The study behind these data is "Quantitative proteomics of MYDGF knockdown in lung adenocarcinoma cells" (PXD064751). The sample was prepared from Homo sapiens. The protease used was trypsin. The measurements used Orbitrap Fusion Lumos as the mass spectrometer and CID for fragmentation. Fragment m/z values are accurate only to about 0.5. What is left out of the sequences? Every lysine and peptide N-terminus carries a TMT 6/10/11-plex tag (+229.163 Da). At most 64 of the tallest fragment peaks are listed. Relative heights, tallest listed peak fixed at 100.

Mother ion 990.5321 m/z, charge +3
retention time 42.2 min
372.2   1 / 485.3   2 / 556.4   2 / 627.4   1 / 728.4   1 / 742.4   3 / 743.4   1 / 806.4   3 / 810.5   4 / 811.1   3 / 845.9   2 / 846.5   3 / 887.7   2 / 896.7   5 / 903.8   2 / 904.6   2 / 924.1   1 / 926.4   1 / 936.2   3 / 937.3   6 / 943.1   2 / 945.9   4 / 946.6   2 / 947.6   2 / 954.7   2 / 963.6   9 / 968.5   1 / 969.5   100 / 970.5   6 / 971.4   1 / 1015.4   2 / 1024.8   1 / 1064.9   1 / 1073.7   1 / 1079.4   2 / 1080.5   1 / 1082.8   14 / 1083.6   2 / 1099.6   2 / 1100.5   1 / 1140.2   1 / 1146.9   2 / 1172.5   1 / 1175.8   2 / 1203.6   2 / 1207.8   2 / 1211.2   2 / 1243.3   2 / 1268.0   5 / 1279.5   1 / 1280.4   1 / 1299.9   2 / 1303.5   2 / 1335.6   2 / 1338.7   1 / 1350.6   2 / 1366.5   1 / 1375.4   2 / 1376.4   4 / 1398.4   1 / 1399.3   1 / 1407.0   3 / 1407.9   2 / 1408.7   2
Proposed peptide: AALAATLEEYKATVASDQIEM[+15.9949]NR - 0.99
Modified residues: oxidation on M21 | Elemental formula: C122[13C]8H215N31[15N]2O43S | Matched intensity: 14% | Bonds covered: 5 of 22 | Measured neutral mass: 2968.574 Da | Residues the ladder does not order: A1-E9, Y10-K11, A12-T13, A15-D17, Q18-R23
Assigned peaks:
372.2   1 [n/a] / 485.3   2 [n/a] / 556.4   2 [n/a] / 627.4   1 [n/a] / 728.4   1 [n/a] / 742.4   3 [n/a] / 743.4   1 [n/a] / 806.4   3 [y6] / 810.5   4 [b11(2+)] / 811.1   3 [n/a] / 845.9   2 [n/a] / 846.5   3 [n/a] / 887.7   2 [n/a] / 896.7   5 [b13(2+)] / 903.8   2 [n/a] / 904.6   2 [n/a] / 924.1   1 [n/a] / 926.4   1 [n/a] / 936.2   3 [y14(2+)] / 937.3   6 [n/a] / 943.1   2 [n/a] / 945.9   4 [n/a] / 946.6   2 [n/a] / 947.6   2 [n/a] / 954.7   2 [n/a] / 963.6   9 [n/a] / 968.5   1 [n/a] / 969.5   100 [n/a] / 970.5   6 [n/a] / 971.4   1 [n/a] / 1015.4   2 [n/a] / 1024.8   1 [n/a] / 1064.9   1 [n/a] / 1073.7   1 [n/a] / 1079.4   2 [y9] / 1080.5   1 [y9 iso1] / 1082.8   14 [b17(2+)] / 1083.6   2 [n/a] / 1099.6   2 [b9] / 1100.5   1 [b9 iso1] / 1140.2   1 [n/a] / 1146.9   2 [n/a] / 1172.5   1 [n/a] / 1175.8   2 [n/a] / 1203.6   2 [n/a] / 1207.8   2 [n/a] / 1211.2   2 [n/a] / 1243.3   2 [n/a] / 1268.0   5 [n/a] / 1279.5   1 [n/a] / 1280.4   1 [n/a] / 1299.9   2 [n/a] / 1303.5   2 [n/a] / 1335.6   2 [n/a] / 1338.7   1 [n/a] / 1350.6   2 [n/a] / 1366.5   1 [n/a] / 1375.4   2 [n/a] / 1376.4   4 [n/a] / 1398.4   1 [n/a] / 1399.3   1 [n/a] / 1407.0   3 [n/a] / 1407.9   2 [n/a] / 1408.7   2 [n/a]